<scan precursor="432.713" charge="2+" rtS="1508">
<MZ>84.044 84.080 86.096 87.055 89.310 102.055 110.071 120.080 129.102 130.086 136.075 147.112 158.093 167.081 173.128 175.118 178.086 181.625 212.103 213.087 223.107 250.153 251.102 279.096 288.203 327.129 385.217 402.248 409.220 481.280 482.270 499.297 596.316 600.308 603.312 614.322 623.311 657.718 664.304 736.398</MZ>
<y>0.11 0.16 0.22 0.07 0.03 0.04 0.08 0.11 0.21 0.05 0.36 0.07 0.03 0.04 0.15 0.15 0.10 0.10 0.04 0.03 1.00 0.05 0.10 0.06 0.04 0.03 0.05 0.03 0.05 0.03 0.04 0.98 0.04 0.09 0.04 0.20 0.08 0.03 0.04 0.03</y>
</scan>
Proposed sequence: SYDPNLR (99%)
Elemental formula: C37H57N11O13
Peptide ends: one end was not made by the enzyme
Order not fixed by the main ion series: S1-Y2
Peak labels: 86.096 immonium L/I | 87.055 immonium N | 136.075 immonium Y | 158.093 y1-17 | 175.118 y1 | 212.103 internal PN | 213.087 internal DP | 223.107 a2 | 250.153 y4^2+ | 251.102 b2 | 279.096 internal YD | 288.203 y2 | 327.129 internal DPN | 385.217 y3-17 | 402.248 y3 | 482.270 y4-17 | 499.297 y4 | 596.316 y5-18 | 614.322 y5

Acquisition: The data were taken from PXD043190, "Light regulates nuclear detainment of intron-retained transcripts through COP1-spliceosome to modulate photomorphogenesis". The sample was taken from Arabidopsis thaliana. The sample: genotype: DCS2 overexpression (YFP tag); treatment: immunoprecipitation bait DCS2 (YFP tag). Digest: trypsin. The measurements used Orbitrap Fusion as the mass spectrometer and HCD for fragmentation.